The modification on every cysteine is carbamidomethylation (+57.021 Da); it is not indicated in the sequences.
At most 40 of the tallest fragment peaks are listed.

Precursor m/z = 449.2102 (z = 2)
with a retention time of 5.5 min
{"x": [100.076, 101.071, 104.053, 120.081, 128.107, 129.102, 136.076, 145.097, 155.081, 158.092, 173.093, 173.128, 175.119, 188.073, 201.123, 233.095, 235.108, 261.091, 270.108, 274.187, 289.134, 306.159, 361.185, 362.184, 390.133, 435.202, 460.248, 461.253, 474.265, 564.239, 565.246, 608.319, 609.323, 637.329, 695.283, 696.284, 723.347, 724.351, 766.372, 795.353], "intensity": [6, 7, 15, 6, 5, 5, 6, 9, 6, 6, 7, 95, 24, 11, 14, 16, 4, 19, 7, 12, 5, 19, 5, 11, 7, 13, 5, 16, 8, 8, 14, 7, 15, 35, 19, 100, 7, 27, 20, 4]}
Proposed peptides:
#1 MEYAEVR: high, 99%
Formula: C38H60N10O13S; Calculated mass: 896.4062 Da; Mass error: -0.4 ppm; Explained intensity: 26%; Bond coverage: 5 of 6; Observed mass: 896.406 Da; Order taken from the database: A4-E5
Marked peaks:
Imm-M: 104.053
Imm-Y: 136.076
y1-NH3: 158.092
y1: 175.119
a2: 233.095
b2: 261.091
y2: 274.187
y4: 474.265
y5: 637.329
y6: 766.372

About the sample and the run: Digested with trypsin. These spectra were measured on Orbitrap Fusion Lumos.